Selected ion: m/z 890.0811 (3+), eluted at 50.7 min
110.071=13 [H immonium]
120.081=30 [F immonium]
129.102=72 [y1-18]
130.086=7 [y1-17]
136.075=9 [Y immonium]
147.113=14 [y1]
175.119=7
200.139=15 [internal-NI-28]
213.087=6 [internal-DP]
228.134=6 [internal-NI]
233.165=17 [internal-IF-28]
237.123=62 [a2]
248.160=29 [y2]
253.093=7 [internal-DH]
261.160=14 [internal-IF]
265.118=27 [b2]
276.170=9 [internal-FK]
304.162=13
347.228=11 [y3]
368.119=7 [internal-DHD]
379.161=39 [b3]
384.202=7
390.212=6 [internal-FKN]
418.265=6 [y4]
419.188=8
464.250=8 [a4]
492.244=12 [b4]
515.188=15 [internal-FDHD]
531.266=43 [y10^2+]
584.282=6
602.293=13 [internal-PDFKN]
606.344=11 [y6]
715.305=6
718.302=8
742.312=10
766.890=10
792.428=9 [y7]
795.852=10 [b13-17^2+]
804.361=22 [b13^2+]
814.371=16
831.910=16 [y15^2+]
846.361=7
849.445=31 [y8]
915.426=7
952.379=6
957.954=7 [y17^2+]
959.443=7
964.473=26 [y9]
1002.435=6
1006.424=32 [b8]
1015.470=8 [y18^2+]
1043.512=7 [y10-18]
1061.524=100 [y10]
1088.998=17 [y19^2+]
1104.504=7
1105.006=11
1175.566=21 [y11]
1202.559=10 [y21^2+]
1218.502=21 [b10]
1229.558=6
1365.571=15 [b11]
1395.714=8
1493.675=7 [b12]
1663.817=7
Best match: TYNIFDHDPDFKNPN(deam)GWSTAVTK
Confidence in the match: confident
Mods: deamidation on N15
Elemental formula: C121H170N30O39
Calculated monoisotopic mass: 2667.2241 Da
Error: -1.0 ppm
Measured neutral mass: 2667.221 Da

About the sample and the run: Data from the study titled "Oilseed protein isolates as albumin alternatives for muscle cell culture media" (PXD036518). Proteins were subjected to digestion with trypsin. Fragmentation was carried out by HCD, with Orbitrap Exploris 480 as the instrument.